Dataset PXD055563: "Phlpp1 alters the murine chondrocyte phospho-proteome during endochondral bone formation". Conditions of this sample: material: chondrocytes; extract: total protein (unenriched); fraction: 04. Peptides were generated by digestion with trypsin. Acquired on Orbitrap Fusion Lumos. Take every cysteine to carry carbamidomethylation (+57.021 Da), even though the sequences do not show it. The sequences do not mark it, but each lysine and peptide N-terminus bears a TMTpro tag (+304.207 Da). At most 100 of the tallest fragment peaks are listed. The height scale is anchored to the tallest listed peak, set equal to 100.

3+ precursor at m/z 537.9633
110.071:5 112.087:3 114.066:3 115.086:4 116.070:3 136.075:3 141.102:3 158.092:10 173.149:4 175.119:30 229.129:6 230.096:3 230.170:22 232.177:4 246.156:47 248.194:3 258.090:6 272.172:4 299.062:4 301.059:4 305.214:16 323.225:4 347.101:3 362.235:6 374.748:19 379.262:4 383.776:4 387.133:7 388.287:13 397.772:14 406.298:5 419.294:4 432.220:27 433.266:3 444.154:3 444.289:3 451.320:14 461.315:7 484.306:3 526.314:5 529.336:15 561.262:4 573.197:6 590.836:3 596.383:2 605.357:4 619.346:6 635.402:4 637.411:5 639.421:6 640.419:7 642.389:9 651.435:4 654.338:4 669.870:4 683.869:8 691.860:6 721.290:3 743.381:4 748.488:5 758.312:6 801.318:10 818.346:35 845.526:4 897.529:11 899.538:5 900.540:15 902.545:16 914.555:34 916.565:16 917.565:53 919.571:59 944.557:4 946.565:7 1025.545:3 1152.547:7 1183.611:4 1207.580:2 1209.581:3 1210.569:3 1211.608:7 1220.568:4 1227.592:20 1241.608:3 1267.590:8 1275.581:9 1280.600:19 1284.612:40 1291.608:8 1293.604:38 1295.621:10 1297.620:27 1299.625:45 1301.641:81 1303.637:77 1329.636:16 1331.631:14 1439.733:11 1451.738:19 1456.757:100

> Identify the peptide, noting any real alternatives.
1. GKPCEGEAR (prob. 0.99)

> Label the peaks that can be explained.
175.119 = y1; 246.156 = y2; 432.220 = y4; 561.262 = y5; 721.290 = y6; 818.346 = y7; 362.235 = b1; 397.772 = b2^2; 526.314 = b4^2; 590.836 = b5^2; 619.346 = b6^2; 683.869 = b7^2; 158.092 = y1-NH3; 229.129 = y2-NH3; 801.318 = y7-NH3; 112.087 = imm. R-NH3; 305.214 = whole tag

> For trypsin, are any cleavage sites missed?
The peptide contains none.

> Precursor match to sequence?
A theoretical m/z of 537.9638 puts the error at -0.9 ppm.

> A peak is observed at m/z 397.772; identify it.
At m/z 397.772 the ion is b2^2, which denotes the first 2 residues (GK), charge 2+.

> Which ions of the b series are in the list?
b1, b2, b4, b5, b6 and b7.